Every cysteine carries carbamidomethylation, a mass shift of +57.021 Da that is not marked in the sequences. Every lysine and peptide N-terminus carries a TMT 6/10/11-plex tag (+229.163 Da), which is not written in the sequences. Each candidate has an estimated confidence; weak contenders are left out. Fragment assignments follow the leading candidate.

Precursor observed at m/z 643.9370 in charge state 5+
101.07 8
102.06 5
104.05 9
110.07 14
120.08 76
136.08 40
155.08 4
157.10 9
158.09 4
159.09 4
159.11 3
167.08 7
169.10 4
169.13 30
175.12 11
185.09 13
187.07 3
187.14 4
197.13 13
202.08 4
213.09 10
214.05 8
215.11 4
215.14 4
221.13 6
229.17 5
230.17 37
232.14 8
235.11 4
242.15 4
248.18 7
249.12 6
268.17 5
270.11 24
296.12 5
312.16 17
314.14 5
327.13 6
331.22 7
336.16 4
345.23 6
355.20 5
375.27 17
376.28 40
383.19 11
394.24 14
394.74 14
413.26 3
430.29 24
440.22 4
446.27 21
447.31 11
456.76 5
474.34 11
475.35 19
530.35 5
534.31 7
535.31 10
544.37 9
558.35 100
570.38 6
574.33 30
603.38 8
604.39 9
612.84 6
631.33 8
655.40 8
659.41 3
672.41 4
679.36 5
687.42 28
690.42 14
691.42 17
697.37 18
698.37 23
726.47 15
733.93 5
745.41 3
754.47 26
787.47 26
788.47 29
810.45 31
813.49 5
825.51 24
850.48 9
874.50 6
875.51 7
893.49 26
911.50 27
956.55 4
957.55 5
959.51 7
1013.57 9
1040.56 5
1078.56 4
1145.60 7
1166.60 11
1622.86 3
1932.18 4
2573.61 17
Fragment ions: {"y1 +R": 175.12, "y2 +G": 232.14, "y3 +L": 345.23, "y4 +T": 446.27, "y5 +Q": 574.33, "y6 +I": 687.42, "y7 +Y": 850.48, "y9 +NN": 1078.56, "b1 +T": 331.22, "b2 +V": 430.29, "b3 +Q": 558.35, "b4 +P": 655.40, "b5 +V": 754.47, "b6 +A": 825.51, "b7 +M": 956.55, "b8 +G": 1013.57, "y1-NH3": 158.09, "y2-NH3": 215.11, "a3": 530.35, "a5": 726.47, "PVA internal": 268.17, "GPD internal": 270.11, "PVD internal": 312.16, "GPDG internal": 327.13, "PDGL internal": 383.19, "immonium Q": 101.07, "immonium M": 104.05, "immonium Y": 136.08, "intact tag": 230.17}
Putative IDs:
1. TVQPVAMGPDGLPVDASSVSNNYIQTLGR | 0.99
Chemical formula: C136[13C]4H228N37[15N]O46S
Monoisotopic mass: 3214.6495 Da
Intensity explained: 39%
Bond coverage: 16 of 28
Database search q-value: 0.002
Protein: Catenin delta-1 (CTNND1, O60716)
Precursor neutral mass: 3214.649 Da

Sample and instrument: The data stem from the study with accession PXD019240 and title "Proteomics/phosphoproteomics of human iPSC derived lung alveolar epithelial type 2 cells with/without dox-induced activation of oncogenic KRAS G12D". Species sampled: Homo sapiens. Sample details: strain: iPSC line with NKX2-1 GFP and SFTPC tdTomato reporters; material: iPSC-derived alveolar epithelial type 2 cells; genotype: doxycycline-inducible KRAS G12D in AAVS1; extract: whole proteome; tmt mix: doxycycline vs vehicle. The digest was prepared with trypsin. The data come from Q Exactive HF-X. Fragments with a clear isotope pattern were recalculated as singly charged ions.